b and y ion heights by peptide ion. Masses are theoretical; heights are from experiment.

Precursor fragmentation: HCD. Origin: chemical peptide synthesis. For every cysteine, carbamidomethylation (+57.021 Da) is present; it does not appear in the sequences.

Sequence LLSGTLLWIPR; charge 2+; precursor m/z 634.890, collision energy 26
-----
175.119 = 8.0 (y1)
227.175 = 45.0 (b2)
272.172 = 33.0 (y2)
314.207 = 11.0 (b3)
385.256 = 18.0 (y3)
472.277 = 12.0 (b5)
571.335 = 38.0 (y4)
578.348 = 8.0 (y10²⁺)
585.361 = 13.0 (b6)
684.419 = 31.0 (y5)
698.445 = 4.0 (b7)
797.503 = 27.0 (y6)
884.524 = 3.0 (b8)
898.551 = 11.0 (y7)
955.572 = 21.0 (y8)
1042.604 = 100.0 (y9)
1155.688 = 5.0 (y10)
-----

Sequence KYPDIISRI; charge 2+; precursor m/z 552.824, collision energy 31
-----
132.102 = 1.0 (y1)
292.166 = 11.0 (b2)
375.235 = 3.0 (y3)
407.245 = 19.0 (y7²⁺)
488.319 = 8.0 (y4)
488.777 = 4.0 (y8²⁺)
601.403 = 18.0 (y5)
716.430 = 10.0 (y6)
813.483 = 100.0 (y7)
976.546 = 15.0 (y8)
-----

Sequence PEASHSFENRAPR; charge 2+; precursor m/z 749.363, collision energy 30
-----
175.119 = 3.0 (y1)
227.103 = 4.0 (b2)
272.172 = 7.0 (y2)
298.140 = 4.0 (b3)
343.209 = 10.0 (y3)
522.231 = 4.0 (b5)
557.281 = 6.0 (y9²⁺)
600.797 = 8.0 (y10²⁺)
613.353 = 15.0 (y5)
636.316 = 100.0 (y11²⁺)
662.307 = 4.0 (b12²⁺)
700.837 = 4.0 (y12²⁺)
885.374 = 12.0 (b8)
976.496 = 3.0 (y8)
1155.518 = 2.0 (b10)
1226.555 = 2.0 (b11)
1323.608 = 3.0 (b12)
-----